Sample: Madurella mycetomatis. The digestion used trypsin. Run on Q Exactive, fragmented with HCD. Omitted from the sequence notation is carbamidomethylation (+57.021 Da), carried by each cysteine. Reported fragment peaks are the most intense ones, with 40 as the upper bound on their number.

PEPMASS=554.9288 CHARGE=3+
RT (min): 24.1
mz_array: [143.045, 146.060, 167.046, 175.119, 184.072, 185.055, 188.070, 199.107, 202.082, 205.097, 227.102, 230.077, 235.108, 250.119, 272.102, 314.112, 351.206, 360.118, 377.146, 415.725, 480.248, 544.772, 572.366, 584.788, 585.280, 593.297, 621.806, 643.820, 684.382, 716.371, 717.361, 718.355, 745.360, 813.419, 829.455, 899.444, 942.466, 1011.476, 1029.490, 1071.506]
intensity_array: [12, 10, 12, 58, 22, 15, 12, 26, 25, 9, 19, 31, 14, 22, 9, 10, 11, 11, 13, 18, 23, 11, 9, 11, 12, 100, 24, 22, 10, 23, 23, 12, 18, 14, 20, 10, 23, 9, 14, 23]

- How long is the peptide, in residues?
  The peptide has 13 residues.

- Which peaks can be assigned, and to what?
  175.119 -> y1 | 572.366 -> y4 | 351.206 -> y5^2 | 415.725 -> y6^2 | 480.248 -> y7^2 | 544.772 -> y8^2 | 593.297 -> y9^2 | 643.820 -> y10^2 | 717.361 -> y11^2 | 230.077 -> b2 | 377.146 -> b3 | 684.382 -> y5-17 | 813.419 -> y6-17 | 942.466 -> y7-17 | 1071.506 -> y8-17 | 584.788 -> y9-17^2 | 360.118 -> b3-17 | 202.082 -> a2 | 199.107 -> int TP | 227.102 -> int PE

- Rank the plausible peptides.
  NDFTPEEEEQIRR (prob. 0.99)

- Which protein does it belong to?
  E3 ubiquitin ligase complex SCF subunit (MMYC01_207076, A0A175VVS4), residues 148 to 160.

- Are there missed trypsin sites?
  Yes, 1; the enzyme did not cut after R12.